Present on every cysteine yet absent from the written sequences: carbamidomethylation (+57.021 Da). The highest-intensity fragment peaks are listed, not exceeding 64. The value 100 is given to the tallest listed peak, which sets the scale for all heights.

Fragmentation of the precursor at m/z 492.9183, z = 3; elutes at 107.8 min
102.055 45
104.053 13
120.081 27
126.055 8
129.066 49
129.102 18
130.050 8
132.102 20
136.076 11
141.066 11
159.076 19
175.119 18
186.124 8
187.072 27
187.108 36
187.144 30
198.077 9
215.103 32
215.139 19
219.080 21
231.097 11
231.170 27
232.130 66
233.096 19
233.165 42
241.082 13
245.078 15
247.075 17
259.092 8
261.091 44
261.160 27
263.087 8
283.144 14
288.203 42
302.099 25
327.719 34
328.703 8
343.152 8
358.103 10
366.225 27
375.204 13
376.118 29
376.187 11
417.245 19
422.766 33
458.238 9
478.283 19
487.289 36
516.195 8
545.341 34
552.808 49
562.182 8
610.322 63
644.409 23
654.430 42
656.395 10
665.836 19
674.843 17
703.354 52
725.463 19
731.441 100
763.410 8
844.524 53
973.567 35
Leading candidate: AGEDMEISVKELR [very strong, 99%]
Molecular formula: C61H105N17O23S; Precursor mass error: +2.8 ppm; Share of listed intensity explained: 62%; Organism: Homo sapiens; Residues the ladder does not order: none
Annotated peaks:
m/z 102.055: Imm-E
m/z 104.053: Imm-M
m/z 129.066: b2+
m/z 159.076: internal GE-CO
m/z 175.119: y1+
m/z 187.072: internal GE
m/z 187.108: internal SV
m/z 219.080: internal DM-CO
m/z 233.096: internal ME-CO
m/z 245.078: internal ED
m/z 247.075: internal DM
m/z 261.091: internal ME
m/z 288.203: y2+
m/z 302.099: internal GED
m/z 366.225: y6++
m/z 376.118: internal EDM
m/z 417.245: y3+
m/z 422.766: y7++
m/z 478.283: y8-H2O++
m/z 487.289: y8++
m/z 545.341: y4+
m/z 552.808: y9++
m/z 610.322: y10++
m/z 644.409: y5+
m/z 665.836: y11-H2O++
m/z 674.843: y11++
m/z 703.354: y12++
m/z 731.441: y6+
m/z 844.524: y7+
m/z 973.567: y8+

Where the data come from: Organism of origin: Homo sapiens. Sample conditions: material: glioblastoma cell line cells. Fragmentation: HCD.